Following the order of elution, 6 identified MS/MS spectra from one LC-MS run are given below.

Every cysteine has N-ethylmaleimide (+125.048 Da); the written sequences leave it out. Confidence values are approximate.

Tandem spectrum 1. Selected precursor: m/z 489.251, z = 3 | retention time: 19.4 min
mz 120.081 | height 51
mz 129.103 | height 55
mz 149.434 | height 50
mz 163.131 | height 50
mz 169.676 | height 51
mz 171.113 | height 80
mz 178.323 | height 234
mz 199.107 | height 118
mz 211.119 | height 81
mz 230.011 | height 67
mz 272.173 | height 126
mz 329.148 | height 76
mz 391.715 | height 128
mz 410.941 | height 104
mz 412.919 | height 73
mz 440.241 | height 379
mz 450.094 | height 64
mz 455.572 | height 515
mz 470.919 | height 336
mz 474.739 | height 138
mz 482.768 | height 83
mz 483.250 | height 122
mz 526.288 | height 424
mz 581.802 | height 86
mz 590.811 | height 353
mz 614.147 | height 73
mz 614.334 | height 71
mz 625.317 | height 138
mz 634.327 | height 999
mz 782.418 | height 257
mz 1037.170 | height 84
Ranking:
  TPSESSSAPPRPPR - 0.90
Molecular formula: C61H100N20O22
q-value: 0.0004
Peak assignments:
171.113: a2
199.107: b2
272.173: y2
455.572: y13³⁺
482.768: y9²⁺
483.250: precursor-H2O³⁺
526.288: y10²⁺
581.802: y11-H2O²⁺
590.811: y11²⁺
625.317: y12-H2O²⁺
634.327: y12²⁺

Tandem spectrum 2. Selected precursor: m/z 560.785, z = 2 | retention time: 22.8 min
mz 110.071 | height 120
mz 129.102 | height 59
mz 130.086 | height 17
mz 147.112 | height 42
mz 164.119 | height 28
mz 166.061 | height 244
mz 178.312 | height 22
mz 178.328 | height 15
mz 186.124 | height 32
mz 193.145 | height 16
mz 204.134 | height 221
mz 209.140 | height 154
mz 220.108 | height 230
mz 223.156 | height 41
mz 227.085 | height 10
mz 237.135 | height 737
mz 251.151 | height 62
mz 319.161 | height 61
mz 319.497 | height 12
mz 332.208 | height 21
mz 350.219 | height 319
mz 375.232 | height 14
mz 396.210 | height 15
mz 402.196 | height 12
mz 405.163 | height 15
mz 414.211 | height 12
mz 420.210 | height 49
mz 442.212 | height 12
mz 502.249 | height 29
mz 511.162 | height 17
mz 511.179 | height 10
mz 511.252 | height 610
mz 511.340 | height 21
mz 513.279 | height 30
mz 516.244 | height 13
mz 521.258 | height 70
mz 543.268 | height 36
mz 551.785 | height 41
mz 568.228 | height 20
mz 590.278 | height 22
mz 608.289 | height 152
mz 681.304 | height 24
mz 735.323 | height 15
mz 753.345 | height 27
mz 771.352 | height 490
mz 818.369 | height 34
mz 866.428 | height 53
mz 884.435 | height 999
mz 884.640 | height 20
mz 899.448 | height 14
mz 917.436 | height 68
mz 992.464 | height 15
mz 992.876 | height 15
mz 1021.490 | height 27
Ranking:
  VHLYSTTDGK - 0.99
Molecular formula: C49H77N13O17
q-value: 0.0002
Peak assignments:
110.071: Imm-H
129.102: y1-H2O
130.086: y1-NH3
147.112: y1
186.124: y2-H2O
204.134: y2
209.140: a2
223.156: internal-HL-CO
237.135: b2
251.151: internal-HL
319.161: y3
332.208: b3-H2O
350.219: b3
402.196: y4-H2O
405.163: internal-STTD
414.211: internal-HLY
420.210: y4
502.249: y9-H2O²⁺
511.252: y9²⁺
513.279: b4
521.258: y5
551.785: precursor-H2O²⁺
590.278: y6-H2O
608.289: y6
753.345: y7-H2O
771.352: y7
866.428: y8-H2O
884.435: y8
917.436: b8
1021.490: y9

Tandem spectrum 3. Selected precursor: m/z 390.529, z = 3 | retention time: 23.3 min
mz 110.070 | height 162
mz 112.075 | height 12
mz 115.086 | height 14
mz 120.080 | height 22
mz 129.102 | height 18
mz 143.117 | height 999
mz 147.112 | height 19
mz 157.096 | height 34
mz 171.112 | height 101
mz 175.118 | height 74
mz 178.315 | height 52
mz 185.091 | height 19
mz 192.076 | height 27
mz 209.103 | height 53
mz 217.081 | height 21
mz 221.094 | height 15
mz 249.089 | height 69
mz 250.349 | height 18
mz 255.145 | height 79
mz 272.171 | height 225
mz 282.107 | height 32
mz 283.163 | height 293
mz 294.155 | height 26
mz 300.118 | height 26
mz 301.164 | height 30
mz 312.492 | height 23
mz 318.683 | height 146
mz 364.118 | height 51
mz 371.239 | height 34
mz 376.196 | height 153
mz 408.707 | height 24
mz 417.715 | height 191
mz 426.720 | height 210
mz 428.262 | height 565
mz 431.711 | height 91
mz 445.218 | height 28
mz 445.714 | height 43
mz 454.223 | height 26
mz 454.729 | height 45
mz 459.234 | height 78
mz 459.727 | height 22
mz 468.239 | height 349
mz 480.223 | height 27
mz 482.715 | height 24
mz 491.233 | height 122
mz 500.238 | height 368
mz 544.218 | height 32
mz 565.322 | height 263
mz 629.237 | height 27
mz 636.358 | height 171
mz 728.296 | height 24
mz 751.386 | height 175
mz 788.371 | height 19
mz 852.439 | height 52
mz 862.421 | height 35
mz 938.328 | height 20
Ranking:
  GIM(ox)TDAHGVPR - 0.99
Molecular formula: C48H80N16O16S
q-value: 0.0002
Peak assignments:
110.070: Imm-H
129.102: internal-GV-CO
143.117: a2
157.096: internal-GV
171.112: b2
175.118: y1
209.103: internal-AH
217.081: internal-TD
221.094: internal-M(ox)T-CO
249.089: internal-M(ox)T
255.145: y2-NH3
272.171: y2
283.163: y5²⁺
294.155: internal-HGV
318.683: y6²⁺
364.118: internal-M(ox)TD
371.239: y3
376.196: y7²⁺
417.715: y8-H2O²⁺
426.720: y8²⁺
428.262: y4
468.239: y9-CH4SO²⁺
491.233: y9-H2O²⁺
500.238: y9²⁺
565.322: y5
636.358: y6
751.386: y7
852.439: y8

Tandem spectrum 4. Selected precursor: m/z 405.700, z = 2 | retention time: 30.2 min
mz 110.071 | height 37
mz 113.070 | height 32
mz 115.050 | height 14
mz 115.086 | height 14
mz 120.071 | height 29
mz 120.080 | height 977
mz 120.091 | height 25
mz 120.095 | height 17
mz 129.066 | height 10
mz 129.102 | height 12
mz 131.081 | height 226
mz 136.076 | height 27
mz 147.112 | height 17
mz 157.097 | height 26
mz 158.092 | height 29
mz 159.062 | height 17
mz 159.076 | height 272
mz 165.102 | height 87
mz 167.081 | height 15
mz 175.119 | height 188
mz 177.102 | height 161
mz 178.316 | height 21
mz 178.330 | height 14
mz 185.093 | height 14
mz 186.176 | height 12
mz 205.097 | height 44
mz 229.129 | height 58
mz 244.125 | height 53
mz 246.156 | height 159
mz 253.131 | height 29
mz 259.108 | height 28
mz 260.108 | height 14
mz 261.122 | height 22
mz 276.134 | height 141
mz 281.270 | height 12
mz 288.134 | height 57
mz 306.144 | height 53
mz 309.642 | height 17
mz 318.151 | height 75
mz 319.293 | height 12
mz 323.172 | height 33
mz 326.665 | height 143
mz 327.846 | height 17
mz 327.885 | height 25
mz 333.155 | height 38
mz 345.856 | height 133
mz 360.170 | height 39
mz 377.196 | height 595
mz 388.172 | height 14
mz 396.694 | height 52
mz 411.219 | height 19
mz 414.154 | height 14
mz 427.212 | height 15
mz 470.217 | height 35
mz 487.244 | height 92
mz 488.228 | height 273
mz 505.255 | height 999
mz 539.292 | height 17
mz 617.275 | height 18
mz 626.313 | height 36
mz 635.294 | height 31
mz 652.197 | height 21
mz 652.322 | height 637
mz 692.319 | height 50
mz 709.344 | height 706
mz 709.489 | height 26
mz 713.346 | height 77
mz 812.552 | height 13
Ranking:
  TGFQMAR - 0.99
Molecular formula: C34H55N11O10S
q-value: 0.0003
Peak assignments:
120.080: Imm-F
131.081: a2
158.092: y1-NH3
159.076: b2
175.119: y1
177.102: internal-GF-CO
205.097: internal-GF
229.129: y2-NH3
246.156: y2
253.131: y4²⁺
260.108: internal-QM
276.134: internal-FQ
288.134: b3-H2O
306.144: b3
318.151: y5-NH3²⁺
326.665: y5²⁺
333.155: internal-GFQ
360.170: y3-NH3
377.196: y3
396.694: precursor-H2O²⁺
487.244: y4-H2O
488.228: y4-NH3
505.255: y4
635.294: y5-NH3
652.322: y5
692.319: y6-NH3
709.344: y6

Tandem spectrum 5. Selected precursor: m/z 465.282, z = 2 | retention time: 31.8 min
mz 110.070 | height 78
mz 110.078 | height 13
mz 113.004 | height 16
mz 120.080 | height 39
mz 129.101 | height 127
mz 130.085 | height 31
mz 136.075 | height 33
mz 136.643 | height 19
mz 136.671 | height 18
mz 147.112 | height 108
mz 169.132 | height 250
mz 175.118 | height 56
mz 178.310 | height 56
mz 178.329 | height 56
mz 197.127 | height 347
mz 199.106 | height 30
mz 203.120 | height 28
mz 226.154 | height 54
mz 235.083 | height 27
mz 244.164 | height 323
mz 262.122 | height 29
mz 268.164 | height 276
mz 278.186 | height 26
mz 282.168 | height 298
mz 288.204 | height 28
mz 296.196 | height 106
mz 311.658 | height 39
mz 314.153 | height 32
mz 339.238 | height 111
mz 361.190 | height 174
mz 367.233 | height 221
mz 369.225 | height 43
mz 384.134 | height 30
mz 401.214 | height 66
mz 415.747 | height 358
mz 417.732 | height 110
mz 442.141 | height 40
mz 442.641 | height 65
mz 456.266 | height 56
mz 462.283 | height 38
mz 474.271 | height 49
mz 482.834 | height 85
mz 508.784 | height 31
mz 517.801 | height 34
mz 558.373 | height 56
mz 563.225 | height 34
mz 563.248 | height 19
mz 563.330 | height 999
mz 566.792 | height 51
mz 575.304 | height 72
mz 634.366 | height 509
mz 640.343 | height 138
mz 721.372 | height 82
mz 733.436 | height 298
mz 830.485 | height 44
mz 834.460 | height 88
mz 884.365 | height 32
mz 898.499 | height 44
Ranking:
  VPVAPPPPR - 0.99
Molecular formula: C44H72N12O10
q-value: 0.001
Peak assignments:
169.132: a2
175.118: y1
197.127: b2
268.164: internal-PVA
278.186: b3-H2O
282.168: y5²⁺
296.196: b3
339.238: a4
367.233: b4
369.225: y3
415.747: y8²⁺
563.330: y5
634.366: y6
733.436: y7
830.485: y8

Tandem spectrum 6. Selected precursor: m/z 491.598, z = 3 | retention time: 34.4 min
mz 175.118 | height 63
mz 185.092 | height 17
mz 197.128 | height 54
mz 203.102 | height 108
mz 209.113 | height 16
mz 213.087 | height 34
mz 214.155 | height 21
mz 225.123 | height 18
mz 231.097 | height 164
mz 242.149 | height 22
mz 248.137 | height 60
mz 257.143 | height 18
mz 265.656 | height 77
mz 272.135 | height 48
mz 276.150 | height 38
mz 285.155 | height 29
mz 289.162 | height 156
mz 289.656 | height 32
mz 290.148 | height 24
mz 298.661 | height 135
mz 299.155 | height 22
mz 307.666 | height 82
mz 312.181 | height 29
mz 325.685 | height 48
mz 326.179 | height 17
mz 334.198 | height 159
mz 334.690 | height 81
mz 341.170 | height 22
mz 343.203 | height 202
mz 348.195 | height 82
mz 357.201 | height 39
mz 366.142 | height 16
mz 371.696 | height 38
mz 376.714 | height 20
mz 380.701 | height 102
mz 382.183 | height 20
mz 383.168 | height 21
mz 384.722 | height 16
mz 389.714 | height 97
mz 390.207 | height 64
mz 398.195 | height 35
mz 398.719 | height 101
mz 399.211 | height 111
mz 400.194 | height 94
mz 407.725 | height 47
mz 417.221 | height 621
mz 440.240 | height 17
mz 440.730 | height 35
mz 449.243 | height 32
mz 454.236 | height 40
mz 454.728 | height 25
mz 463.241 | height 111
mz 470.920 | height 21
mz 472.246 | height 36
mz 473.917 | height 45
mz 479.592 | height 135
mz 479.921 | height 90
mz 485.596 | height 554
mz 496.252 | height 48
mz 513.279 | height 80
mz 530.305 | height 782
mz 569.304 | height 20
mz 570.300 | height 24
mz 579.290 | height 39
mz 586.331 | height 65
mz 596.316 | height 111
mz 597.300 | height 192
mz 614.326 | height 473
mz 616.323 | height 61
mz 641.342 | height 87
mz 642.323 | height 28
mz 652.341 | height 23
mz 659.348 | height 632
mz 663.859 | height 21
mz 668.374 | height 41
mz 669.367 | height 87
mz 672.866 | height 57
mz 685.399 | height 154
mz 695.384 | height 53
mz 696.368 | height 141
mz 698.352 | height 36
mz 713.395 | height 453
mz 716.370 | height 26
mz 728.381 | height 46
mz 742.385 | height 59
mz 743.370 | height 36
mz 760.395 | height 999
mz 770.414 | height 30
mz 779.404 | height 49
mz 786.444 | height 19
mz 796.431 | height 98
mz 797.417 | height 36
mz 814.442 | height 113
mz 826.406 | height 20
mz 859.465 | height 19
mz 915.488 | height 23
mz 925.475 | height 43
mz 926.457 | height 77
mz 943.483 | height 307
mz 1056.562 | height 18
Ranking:
  QLRDTVTEIQNR - 0.99
Molecular formula: C60H105N21O22
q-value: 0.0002
Peak assignments:
175.118: y1
203.102: internal-TE-CO
209.113: y3²⁺
213.087: internal-TE-H2O
214.155: a2
225.123: b2-NH3
231.097: internal-TE
242.149: b2
248.137: b4-H2O²⁺
257.143: b4²⁺
265.656: y4²⁺
272.135: y2-NH3
289.162: y2
298.661: b5-H2O²⁺
299.155: b5-NH3²⁺
307.666: b5²⁺
348.195: b6-H2O²⁺
357.201: b6²⁺
371.696: y6-H2O²⁺
380.701: y6²⁺
398.719: b7-H2O²⁺
399.211: b7-NH3²⁺
400.194: y3-NH3
407.725: b7²⁺
417.221: y3
463.241: b8-H2O²⁺
472.246: b8²⁺
485.596: precursor-H2O³⁺
496.252: b4-NH3
513.279: b4
530.305: y4
586.331: a5
596.316: b5-H2O
597.300: b5-NH3
614.326: b5
616.323: y10²⁺
641.342: y5-H2O
642.323: y5-NH3
659.348: y5
663.859: y11-H2O²⁺
672.866: y11²⁺
685.399: a6
695.384: b6-H2O
696.368: b6-NH3
713.395: b6
742.385: y6-H2O
743.370: y6-NH3
760.395: y6
786.444: a7
796.431: b7-H2O
797.417: b7-NH3
814.442: b7
859.465: y7
915.488: a8
925.475: b8-H2O
926.457: b8-NH3
943.483: b8
1056.562: b9

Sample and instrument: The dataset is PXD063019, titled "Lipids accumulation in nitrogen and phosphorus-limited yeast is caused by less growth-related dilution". Species in the dataset: Yarrowia lipolytica and Rhodotorula toruloides. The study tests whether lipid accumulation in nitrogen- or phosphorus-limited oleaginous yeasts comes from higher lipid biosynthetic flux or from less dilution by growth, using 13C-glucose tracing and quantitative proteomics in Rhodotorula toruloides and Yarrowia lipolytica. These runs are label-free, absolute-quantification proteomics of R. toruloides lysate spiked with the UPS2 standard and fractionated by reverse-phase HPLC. Cryomilled cells lysed in SDS, reduced, NEM-alkylated, methanol-chloroform precipitated, UPS2 spiked, LysC/trypsin digested, medium-pH reverse-phase fractionated into 24 fractions; label-free DDA on nLC-1200 with Orbitrap Fusion Lumos, 90-min gradient. The sample: strain: IFO0880; material: cells; method: label-free data-dependent acquisition, Orbitrap Fusion Lumos. Proteolysis: trypsin. The spectra were recorded with HCD fragmentation.